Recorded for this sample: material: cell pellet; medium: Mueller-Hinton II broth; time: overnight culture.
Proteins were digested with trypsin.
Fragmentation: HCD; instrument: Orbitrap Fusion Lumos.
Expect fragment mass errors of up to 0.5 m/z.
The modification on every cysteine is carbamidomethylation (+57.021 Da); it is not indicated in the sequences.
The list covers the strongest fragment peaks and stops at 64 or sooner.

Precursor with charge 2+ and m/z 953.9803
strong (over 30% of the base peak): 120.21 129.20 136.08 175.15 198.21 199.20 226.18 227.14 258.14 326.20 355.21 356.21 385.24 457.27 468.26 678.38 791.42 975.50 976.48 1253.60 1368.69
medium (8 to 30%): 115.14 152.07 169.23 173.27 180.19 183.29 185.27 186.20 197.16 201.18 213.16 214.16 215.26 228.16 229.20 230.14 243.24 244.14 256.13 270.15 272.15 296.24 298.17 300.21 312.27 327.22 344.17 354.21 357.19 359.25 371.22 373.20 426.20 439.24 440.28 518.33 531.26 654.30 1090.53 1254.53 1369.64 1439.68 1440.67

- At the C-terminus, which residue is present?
  Arginine [R].

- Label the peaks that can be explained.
  120.21 [imm(F)], 136.08 [imm(Y)], 175.15 [y1], 198.21 [a2], 226.18 [b2], 258.14 [y2-H2O], 355.21 [b3], 373.20 [y3], 440.28 [a4], 457.27 [y4-NH3], 468.26 [b4], 531.26 [y5], 654.30 [b6], 678.38 [y6], 791.42 [y7], 975.50 [y9], 976.48 [y9 iso1], 1090.53 [y10], 1253.60 [y11], 1254.53 [y11 iso1], 1368.69 [y12], 1369.64 [y12 iso1], 1439.68 [y13], 1440.67 [y13 iso1]

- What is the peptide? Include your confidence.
  PQELADYDAIIFGTPTR
Certainty: 0.99
Close rivals: nothing close

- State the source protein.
  NAD(P)H dehydrogenase (quinone) (wrbA, P0A8G6), residues 63 to 79.

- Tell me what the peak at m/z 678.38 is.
  The peak at m/z 678.38 is y6: the last 6 residues (FGTPTR), charge 1+.